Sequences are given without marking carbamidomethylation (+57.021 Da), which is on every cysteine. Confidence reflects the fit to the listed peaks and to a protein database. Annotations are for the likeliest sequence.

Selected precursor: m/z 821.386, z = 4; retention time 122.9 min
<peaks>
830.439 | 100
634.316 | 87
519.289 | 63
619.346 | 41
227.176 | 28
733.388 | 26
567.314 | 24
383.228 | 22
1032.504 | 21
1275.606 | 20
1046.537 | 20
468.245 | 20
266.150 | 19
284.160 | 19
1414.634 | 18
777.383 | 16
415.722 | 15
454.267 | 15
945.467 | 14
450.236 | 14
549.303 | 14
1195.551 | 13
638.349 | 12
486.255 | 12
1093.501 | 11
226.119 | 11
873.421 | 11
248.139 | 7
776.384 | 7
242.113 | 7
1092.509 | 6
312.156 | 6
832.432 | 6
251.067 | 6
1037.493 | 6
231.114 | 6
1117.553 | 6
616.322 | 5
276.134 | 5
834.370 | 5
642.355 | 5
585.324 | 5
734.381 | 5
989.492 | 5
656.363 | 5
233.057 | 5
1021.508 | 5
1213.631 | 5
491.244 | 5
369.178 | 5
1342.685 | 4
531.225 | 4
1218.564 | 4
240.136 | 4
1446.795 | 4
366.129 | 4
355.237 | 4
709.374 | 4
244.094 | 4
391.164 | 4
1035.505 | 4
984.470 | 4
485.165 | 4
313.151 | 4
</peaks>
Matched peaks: 248.139 (a2), 276.134 (b2), 312.156 (internal-DPV), 366.129 (internal-YSD), 369.178 (internal-PVDG), 415.722 (y8 2+), 519.289 (y5), 531.225 (b5-NH3), 634.316 (y6), 733.388 (y7), 830.439 (y8), 945.467 (y9), 1032.504 (y10), 1195.551 (y11)
Peptide candidates:
- QFSANDKVYTVEKADN[Deamidated]FEYSDPVDGSISR: 50%
- QFSAN[Deamidated]DKVYTVEKADNFEYSDPVDGSISR: 15%
- QFSANDKVYTVEKADNFEYSDPVDGSISR picked at isotope +1: 15%
Protein match: Phosphoglucomutase-1 (PGM1, P36871); Protein positions: 458-486; Organism: Homo sapiens; Neutral mass: 3281.515 Da

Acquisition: The sample was prepared from Homo sapiens. The sample: material: colon mucosa biopsy; clinical group: rheumatoid arthritis, gastrointestinal healthy; method: label-free LC-MS/MS, Q Exactive Plus, positive DDA. Protease used: trypsin. Method used for fragmentation: HCD.